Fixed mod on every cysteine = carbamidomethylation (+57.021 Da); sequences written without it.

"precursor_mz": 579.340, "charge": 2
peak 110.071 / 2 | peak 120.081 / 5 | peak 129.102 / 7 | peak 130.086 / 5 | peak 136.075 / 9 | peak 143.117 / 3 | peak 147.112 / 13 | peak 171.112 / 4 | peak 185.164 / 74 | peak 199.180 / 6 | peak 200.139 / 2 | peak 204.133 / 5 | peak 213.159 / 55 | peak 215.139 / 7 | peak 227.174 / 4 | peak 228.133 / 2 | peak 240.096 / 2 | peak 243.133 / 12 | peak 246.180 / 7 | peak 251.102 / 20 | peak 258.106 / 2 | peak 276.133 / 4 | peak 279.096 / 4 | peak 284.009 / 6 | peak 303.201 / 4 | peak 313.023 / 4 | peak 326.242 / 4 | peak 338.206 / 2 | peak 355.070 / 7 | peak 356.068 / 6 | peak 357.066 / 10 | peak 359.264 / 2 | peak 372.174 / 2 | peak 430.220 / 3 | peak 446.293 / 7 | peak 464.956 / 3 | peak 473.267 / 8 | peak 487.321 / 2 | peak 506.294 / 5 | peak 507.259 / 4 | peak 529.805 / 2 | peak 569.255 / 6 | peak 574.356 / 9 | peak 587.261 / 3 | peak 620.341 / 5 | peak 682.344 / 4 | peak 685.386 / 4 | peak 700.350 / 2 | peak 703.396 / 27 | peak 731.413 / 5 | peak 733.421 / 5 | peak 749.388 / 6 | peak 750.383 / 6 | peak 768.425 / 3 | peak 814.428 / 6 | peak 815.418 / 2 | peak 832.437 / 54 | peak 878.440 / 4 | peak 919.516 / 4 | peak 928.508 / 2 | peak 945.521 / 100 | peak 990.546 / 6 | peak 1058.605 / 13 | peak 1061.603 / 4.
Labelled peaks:
  147.112 y1
  246.180 y2
  359.264 y3
  446.293 y4
  574.356 y5
  703.396 y6
  832.437 y7
  945.521 y8
  473.267 y8++
  1058.605 y9
  529.805 y9++
  213.159 b2
  326.242 b3
  129.102 y1-H2O
  130.086 y1-NH3
  685.386 y6-H2O
  814.428 y7-H2O
  815.418 y7-NH3
  185.164 a2
  199.180 LL-CO internal
  215.139 LE-CO internal
  227.174 LL internal
  240.096 EQ-H2O internal
  243.133 LE internal
  258.106 EQ internal
  372.174 LEE internal
Ranking: {"VLLEEQSIVK": "very strong, 99%"}
Mods: none
Chemical formula: C52H92N12O17
Protein match: CTP synthase 2 (CTPS2, Q9NRF8)
Protein positions: 255-264
Taxon: Homo sapiens
Measured neutral mass: 1156.665 Da

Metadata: Material from Homo sapiens was analysed. Note that fragmentation was by HCD.